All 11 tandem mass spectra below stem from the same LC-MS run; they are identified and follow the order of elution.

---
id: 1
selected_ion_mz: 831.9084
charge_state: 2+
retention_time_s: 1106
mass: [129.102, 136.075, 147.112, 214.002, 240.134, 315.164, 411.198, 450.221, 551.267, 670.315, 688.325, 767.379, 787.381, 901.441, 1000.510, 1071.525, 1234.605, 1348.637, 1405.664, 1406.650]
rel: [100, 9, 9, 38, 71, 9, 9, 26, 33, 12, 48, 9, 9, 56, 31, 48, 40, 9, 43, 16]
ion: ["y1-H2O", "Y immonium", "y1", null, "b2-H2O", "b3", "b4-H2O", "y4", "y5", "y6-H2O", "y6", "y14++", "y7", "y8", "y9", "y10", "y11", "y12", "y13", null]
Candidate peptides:
* EKGNYAVNVHTSSEK (near certain)
Source protein: Filamin-A (DPMN_032751, A0A9D4RKE0)

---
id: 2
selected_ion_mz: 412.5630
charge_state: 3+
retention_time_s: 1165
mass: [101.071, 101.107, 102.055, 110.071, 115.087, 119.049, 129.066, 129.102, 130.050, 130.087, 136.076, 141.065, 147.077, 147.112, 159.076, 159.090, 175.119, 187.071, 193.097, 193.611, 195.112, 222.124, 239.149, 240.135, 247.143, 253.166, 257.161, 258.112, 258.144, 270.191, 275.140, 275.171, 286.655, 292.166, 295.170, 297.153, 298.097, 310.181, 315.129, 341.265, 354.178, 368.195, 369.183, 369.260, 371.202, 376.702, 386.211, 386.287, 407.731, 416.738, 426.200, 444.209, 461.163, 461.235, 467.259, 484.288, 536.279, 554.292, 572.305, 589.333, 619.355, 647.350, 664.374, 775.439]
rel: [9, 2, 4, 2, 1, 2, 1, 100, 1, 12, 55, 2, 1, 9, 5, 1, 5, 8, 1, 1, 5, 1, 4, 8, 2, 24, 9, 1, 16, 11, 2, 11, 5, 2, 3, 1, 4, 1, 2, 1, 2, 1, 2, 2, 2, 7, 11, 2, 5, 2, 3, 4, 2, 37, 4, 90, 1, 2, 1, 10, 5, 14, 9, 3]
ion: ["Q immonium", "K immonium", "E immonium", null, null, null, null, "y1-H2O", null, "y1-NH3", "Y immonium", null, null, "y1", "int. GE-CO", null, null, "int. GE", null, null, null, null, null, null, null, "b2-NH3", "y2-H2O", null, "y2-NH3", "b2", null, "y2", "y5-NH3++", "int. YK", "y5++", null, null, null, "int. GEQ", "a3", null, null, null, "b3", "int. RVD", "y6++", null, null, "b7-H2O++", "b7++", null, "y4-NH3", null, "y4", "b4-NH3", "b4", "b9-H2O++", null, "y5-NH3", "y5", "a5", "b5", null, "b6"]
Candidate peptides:
* LRVDYKGEQK (near certain)
Source protein: Heat shock protein 70 (DPMN_076441, A0A9D3YM93)

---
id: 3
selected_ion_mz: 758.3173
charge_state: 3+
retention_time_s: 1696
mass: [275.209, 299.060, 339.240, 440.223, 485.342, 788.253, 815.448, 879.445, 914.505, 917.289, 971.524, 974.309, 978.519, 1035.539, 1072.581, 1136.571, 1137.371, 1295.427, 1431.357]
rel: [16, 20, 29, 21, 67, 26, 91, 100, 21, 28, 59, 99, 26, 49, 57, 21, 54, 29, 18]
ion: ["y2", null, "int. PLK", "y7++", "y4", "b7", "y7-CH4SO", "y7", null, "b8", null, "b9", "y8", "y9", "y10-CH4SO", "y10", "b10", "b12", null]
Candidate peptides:
* GGTC[+57.0215]HC[+57.0215]DEGYTGVSC[+57.0215]M[+15.9949]PLKK (very likely)

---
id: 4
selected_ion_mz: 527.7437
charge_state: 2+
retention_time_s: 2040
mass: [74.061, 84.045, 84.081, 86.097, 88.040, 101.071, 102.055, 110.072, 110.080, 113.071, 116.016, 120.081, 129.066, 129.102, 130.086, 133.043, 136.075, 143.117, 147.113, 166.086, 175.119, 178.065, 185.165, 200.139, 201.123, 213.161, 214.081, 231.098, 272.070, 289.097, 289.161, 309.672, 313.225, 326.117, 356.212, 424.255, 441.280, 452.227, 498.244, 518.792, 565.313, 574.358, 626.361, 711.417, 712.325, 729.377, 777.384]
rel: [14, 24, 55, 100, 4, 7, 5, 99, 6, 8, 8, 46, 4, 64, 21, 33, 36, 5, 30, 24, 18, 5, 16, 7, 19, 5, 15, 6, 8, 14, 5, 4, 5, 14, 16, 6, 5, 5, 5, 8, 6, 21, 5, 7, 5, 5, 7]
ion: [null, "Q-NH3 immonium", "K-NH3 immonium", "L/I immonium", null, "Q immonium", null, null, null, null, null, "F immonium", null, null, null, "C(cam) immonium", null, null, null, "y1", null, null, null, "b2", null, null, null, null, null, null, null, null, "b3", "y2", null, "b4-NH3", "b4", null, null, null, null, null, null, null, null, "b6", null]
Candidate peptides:
* KALQC[+57.0215]QC[+57.0215]F (near certain)

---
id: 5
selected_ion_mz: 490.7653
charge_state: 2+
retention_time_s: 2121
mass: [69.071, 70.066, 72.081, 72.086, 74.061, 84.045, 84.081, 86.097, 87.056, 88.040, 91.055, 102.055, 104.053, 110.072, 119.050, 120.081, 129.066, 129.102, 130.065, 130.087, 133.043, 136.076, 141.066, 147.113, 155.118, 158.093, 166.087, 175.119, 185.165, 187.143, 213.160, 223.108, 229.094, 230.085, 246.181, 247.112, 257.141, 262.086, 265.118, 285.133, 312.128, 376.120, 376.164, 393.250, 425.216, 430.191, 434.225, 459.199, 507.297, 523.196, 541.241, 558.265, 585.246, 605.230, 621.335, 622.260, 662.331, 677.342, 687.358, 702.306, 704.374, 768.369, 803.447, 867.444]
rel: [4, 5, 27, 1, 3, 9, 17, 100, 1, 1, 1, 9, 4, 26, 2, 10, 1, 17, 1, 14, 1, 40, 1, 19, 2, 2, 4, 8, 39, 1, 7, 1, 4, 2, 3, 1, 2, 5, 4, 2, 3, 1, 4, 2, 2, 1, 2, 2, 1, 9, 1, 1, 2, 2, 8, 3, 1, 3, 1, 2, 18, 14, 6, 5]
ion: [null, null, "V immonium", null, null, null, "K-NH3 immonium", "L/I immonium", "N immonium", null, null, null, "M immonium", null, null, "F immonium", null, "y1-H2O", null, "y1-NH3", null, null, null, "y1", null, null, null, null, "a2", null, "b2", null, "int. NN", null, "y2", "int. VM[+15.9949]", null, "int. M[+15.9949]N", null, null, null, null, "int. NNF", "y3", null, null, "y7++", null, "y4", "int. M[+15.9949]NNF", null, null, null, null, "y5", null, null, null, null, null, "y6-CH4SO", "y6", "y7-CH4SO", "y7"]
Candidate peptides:
* IVM[+15.9949]NNFVK (near certain)
Source protein: NTR domain-containing protein (DPMN_189344, A0A9D4DT03)

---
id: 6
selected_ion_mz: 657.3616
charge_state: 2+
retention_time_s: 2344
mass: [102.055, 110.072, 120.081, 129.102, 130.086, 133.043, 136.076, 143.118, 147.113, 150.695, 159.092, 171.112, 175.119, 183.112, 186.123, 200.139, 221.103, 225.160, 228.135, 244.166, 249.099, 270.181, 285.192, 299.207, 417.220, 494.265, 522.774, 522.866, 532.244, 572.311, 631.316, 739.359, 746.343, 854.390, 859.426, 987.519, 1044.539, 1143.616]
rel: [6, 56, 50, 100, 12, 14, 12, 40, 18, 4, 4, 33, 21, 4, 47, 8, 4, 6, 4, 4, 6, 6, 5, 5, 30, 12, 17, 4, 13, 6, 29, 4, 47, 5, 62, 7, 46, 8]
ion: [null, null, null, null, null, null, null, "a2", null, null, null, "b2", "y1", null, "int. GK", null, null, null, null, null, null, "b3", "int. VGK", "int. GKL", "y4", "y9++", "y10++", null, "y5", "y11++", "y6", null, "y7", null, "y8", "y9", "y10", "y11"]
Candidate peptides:
* GIVGKLDVDNGAR (near certain)
Source protein: Uncharacterized protein (DPMN_105041, A0A9D4K1K1)

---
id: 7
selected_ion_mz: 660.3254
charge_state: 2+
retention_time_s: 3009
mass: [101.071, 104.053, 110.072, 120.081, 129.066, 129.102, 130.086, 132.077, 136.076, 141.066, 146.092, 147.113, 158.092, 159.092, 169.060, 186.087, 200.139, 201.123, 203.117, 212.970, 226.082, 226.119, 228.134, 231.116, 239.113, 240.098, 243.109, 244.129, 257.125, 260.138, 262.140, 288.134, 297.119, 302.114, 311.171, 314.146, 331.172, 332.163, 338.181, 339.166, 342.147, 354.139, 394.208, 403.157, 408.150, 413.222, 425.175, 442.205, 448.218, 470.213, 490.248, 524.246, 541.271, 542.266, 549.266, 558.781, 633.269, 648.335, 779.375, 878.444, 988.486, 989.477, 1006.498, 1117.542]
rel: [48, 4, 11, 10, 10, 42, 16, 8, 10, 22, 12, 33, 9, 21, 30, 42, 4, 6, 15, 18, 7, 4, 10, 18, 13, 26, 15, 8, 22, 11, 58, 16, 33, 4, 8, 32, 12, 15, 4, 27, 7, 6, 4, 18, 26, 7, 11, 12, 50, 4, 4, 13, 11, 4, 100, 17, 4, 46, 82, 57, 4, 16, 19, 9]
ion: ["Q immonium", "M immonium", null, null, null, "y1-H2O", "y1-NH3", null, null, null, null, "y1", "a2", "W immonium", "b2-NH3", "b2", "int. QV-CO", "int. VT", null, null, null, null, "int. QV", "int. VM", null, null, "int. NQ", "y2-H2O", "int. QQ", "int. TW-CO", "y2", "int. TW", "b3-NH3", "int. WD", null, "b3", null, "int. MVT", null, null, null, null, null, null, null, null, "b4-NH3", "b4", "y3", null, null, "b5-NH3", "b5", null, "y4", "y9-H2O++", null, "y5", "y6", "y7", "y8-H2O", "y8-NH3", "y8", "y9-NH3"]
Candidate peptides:
* ANQQVMVTWDK (near certain)
Source protein: MIB/HERC2 domain-containing protein (DPMN_077952, A0A9D3YQA5)

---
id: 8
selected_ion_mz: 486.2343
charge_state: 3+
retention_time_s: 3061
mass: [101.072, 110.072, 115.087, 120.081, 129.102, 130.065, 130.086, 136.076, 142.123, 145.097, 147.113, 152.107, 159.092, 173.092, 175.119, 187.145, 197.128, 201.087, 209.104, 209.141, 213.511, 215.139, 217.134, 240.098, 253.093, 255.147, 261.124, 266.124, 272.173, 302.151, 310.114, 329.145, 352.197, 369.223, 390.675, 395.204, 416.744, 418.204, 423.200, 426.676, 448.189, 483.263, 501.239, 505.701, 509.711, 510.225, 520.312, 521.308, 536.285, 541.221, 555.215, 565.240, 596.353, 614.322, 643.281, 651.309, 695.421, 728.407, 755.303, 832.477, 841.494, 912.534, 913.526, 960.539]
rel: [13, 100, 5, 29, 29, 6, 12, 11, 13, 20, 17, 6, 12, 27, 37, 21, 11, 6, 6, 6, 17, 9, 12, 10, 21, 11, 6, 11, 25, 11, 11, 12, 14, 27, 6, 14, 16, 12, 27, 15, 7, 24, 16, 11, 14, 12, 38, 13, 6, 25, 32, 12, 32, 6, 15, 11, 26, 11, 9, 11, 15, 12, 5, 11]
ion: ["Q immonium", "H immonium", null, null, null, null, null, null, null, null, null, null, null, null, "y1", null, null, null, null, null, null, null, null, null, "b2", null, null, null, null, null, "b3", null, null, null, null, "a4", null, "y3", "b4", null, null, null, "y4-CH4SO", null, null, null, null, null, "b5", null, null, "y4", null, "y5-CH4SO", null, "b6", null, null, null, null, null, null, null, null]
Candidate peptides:
* HDGIIDQLM[+15.9949]QDR (near certain)
Source protein: alpha-L-fucosidase (DPMN_120771, A0A9D4GP93)
Apparently also in the isolation window: ITAEQALAHPYLK, charge 3, m/z 485.60; its peaks: y1 147.113, b2 215.139, y4 520.312, y6 728.407, y7 841.494, y8 912.534

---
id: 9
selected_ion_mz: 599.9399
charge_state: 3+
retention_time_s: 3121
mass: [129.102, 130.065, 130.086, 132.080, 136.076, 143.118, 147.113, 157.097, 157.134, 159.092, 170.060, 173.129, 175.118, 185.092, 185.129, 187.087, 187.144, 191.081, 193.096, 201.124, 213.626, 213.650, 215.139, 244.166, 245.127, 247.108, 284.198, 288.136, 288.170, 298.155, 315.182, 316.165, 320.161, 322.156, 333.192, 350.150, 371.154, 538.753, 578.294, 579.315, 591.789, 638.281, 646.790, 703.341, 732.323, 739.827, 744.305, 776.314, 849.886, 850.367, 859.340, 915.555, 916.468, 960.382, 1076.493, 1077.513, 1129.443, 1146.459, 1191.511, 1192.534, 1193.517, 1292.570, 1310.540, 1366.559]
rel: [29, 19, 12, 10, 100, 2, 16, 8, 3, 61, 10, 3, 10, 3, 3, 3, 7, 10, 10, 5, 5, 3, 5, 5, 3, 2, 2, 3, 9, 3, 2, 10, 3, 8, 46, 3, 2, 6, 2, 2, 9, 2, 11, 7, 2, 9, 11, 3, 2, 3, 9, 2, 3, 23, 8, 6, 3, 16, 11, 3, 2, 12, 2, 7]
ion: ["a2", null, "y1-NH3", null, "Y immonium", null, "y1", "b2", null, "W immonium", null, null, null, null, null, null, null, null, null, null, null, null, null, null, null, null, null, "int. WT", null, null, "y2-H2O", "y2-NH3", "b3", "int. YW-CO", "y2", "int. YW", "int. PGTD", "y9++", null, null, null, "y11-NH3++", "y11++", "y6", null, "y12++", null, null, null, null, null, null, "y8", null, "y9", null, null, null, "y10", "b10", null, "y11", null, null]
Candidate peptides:
* VGYWTDC[+57.0215]GRPGTDWK (near certain)

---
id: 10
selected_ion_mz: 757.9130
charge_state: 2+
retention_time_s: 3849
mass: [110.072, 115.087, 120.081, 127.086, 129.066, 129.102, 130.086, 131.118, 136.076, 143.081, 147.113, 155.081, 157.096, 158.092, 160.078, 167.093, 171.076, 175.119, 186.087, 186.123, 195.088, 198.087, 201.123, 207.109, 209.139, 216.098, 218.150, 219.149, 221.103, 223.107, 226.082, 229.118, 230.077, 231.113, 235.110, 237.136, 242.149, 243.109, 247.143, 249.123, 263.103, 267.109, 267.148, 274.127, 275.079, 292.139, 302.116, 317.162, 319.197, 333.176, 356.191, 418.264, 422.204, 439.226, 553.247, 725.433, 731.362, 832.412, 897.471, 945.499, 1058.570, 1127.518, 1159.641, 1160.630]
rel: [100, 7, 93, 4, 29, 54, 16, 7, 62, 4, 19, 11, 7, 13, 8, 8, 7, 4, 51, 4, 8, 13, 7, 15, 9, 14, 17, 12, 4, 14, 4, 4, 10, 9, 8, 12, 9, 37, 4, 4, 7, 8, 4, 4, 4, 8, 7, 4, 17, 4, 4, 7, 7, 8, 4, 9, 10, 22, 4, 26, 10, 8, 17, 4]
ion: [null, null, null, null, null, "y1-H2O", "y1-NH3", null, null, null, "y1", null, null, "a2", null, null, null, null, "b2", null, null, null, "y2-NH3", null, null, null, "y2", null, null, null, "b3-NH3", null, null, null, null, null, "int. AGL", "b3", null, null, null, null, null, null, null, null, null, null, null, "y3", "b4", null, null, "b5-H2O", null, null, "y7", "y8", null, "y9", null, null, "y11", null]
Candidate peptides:
* NAGLTILTNANVDAK (near certain)

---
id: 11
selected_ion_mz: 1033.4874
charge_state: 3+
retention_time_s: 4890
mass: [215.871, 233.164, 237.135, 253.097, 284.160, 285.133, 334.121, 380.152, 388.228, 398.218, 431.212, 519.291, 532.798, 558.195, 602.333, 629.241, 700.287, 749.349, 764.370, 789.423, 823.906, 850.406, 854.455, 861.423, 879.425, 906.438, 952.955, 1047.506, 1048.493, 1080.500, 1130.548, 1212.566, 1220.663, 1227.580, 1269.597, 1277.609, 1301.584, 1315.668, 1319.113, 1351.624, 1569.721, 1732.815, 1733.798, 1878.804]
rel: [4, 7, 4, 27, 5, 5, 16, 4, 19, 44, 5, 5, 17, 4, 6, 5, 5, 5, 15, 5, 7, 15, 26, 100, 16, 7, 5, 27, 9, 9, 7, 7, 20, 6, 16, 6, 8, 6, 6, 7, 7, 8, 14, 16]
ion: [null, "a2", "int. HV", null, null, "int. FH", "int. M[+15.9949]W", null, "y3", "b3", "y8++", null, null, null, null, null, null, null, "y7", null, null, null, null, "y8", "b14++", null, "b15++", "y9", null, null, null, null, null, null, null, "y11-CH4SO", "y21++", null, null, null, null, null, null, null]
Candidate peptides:
* IFHVNWFRVDEEGQFM[+15.9949]WPGFGDNVR (very likely)
Source protein: phosphoenolpyruvate carboxykinase (GTP) (DPMN_174514, A0A9D4E6I1)

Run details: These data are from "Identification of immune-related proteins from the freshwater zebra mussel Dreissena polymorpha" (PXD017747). Biological source: Dreissena polymorpha. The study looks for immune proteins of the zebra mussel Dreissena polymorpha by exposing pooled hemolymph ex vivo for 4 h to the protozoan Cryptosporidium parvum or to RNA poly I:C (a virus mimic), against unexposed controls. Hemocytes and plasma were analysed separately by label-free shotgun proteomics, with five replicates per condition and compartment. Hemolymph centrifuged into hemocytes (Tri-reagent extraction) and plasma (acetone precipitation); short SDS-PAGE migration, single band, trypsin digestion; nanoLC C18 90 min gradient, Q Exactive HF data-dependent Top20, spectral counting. The peptides result from digestion with trypsin. Data acquired on Q Exactive HF.